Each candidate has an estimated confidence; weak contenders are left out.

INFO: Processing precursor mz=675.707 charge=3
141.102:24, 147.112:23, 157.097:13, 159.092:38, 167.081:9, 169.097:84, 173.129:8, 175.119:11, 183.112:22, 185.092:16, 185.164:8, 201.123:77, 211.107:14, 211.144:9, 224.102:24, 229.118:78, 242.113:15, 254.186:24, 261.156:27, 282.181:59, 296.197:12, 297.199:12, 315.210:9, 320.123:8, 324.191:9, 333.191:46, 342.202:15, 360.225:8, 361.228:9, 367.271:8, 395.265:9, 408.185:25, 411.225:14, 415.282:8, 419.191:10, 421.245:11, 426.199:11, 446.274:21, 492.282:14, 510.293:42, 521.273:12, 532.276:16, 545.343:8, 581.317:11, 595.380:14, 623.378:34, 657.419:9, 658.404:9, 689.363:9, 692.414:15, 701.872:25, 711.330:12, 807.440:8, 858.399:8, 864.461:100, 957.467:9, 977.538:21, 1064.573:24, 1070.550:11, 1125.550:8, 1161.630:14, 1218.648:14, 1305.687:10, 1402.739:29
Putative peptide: EVLPAIPSGPSLGDFVLWK (99%)
Calculated mass: 2024.0983 Da | Backbone bonds with an ion: 16 of 18 | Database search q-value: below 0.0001 | Precursor neutral mass: 2024.099 Da
Fragment assignments: 147.112 is y1; 333.191 is y2; 446.274 is y3; 545.343 is y4; 692.414 is y5; 807.440 is y6; 864.461 is y7; 977.538 is y8; 1064.573 is y9; 581.317 is y10^2; 1218.648 is y11; 1305.687 is y12; 1402.739 is y13; 701.872 is y13^2; 229.118 is b2; 342.202 is b3; 510.293 is b5; 623.378 is b6; 211.107 is b2-H2O; 324.191 is b3-H2O; 421.245 is b4-H2O; 492.282 is b5-H2O; 201.123 is a2; 595.380 is a6; 141.102 is PA-CO internal; 157.097 is PS-CO internal; 167.081 is PS-H2O internal; 169.097 is PA internal; 185.092 is PS internal; 211.144 is LP internal; 224.102 is PSG-H2O internal; 242.113 is PSG internal; 282.181 is LPA internal; 320.123 is GDF internal; 360.225 is FVL internal; 395.265 is LPAI internal; 419.191 is GDFV internal; 426.199 is PSGPS internal; 159.092 is W immonium

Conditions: The material is from Arabidopsis thaliana. Conditions of this sample: material: seedlings; time: 8 days growth, 6 h biotin labelling; medium: liquid medium; extract: streptavidin-purified biotinylated proteins, on-bead trypsin digest. Peptides were generated by digestion with trypsin. The peptides were measured on Q Exactive Plus.